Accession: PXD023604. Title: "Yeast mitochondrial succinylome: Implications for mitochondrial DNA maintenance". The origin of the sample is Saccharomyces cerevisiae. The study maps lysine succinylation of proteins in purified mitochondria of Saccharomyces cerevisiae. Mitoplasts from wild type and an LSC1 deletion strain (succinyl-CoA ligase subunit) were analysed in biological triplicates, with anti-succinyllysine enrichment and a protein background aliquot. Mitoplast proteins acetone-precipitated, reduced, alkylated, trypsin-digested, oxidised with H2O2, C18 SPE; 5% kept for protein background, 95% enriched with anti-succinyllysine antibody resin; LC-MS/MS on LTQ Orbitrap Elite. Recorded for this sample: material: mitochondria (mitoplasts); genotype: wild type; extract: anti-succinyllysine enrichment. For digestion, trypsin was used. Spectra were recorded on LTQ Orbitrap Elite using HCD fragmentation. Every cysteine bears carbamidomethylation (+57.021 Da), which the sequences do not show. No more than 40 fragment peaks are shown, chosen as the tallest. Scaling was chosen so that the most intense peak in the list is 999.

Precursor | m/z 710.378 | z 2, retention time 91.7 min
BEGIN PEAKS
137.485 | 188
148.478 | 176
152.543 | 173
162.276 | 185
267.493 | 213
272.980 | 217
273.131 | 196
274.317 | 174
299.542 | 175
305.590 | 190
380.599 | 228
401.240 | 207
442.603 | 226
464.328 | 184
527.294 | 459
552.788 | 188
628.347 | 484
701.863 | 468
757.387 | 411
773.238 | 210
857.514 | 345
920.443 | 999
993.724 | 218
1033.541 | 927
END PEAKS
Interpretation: VSSIIYETPAPSR
Confidence: 0.90
Molecular formula: C63H102N16O21 | Theoretical neutral mass: 1418.7405 Da | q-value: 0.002 | Specificity: one end was not made by the enzyme | Residues whose order the peaks leave open: V1-I4, P9-R13
Peak identities: 920.443: y8, 1033.541: y9, 628.347: y6, 701.863: prec-NH3 2+, 527.294: y5, 757.387: y7, 401.240: int. SSII